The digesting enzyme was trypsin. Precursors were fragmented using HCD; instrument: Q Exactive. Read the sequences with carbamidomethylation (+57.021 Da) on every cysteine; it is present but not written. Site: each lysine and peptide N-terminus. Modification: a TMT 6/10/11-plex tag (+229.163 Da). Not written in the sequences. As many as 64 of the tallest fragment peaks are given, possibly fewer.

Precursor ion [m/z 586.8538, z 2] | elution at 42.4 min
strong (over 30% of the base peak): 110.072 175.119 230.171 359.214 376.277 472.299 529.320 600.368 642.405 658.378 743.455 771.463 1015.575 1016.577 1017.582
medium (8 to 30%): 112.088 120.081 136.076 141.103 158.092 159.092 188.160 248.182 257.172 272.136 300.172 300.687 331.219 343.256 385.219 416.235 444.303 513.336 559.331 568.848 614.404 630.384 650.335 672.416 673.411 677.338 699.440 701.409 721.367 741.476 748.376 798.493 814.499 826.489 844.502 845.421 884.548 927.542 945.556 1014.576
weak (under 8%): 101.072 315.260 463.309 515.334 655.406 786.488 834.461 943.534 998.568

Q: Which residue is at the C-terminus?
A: Arginine, i.e. R.

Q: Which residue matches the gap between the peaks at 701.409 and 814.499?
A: The gap equals 113.090 and corresponds to leucine or isoleucine (L/I), which has a residue mass of 113.084.

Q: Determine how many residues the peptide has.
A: 7 amino acid residues.

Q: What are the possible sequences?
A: ELWILNR - almost certain

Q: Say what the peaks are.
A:
cleaved tag	230.171
b3	658.378
y1	175.119
b2	472.299
b4	771.463
b1	359.214
y6	814.499
imm. W	159.092
y2-NH3	272.136
a3	630.384
y5	701.409
a1	331.219
y1-NH3	158.092
imm. R-NH3	112.088
b5	884.548
a2	444.303
y3-NH3	385.219
y4	515.334

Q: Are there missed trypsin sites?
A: None.

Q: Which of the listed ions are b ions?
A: b1, b2, b3, b4 and b5.

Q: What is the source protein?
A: Aminopeptidase N (ANPEP, P15144), residues 837 to 843.